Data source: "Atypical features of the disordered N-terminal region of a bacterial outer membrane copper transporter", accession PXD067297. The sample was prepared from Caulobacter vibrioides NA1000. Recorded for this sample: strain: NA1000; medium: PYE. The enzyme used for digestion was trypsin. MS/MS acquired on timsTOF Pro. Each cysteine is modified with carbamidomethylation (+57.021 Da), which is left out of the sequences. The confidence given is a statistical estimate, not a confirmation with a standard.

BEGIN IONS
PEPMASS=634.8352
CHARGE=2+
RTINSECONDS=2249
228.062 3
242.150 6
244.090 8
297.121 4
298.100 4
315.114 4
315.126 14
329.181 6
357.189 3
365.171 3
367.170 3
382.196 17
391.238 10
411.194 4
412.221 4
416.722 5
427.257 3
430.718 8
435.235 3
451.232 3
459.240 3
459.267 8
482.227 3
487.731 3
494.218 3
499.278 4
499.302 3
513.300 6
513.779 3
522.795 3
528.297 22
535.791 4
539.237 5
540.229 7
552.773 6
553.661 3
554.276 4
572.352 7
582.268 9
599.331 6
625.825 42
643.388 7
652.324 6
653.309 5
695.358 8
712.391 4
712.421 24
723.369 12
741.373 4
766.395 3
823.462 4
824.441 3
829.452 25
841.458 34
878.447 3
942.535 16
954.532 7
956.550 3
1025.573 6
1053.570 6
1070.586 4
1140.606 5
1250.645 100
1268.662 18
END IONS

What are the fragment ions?
391.238 y_3 | 528.297 y_4 | 599.331 y_5 | 712.421 y_6 | 841.458 y_7 | 954.532 y_8 | 1025.573 y_9 | 513.300 y_9 2+ | 1140.606 y_10 | 244.090 b_2 | 315.126 b_3 | 741.373 b_7 | 878.447 b_8 | 823.462 y_7-H2O | 824.441 y_7-NH3 | 412.221 y_7-H2O 2+ | 297.121 b_3-H2O | 298.100 b_3-NH3 | 411.194 b_4-NH3 | 539.237 b_5-H2O | 540.229 b_5-NH3 | 652.324 b_6-H2O | 653.309 b_6-NH3 | 723.369 b_7-H2O | 430.718 b_8-H2O 2+ | 552.773 b_10-H2O 2+ | 625.825 precursor-H2O 2+ | 1268.662 precursor | 427.257 int. ALEL | 451.232 int. ELAH

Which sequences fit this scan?
QDALELAHMLK - near certain, 99%

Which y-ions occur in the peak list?
y3, y4, y5, y6, y7, y8, y9 and y10.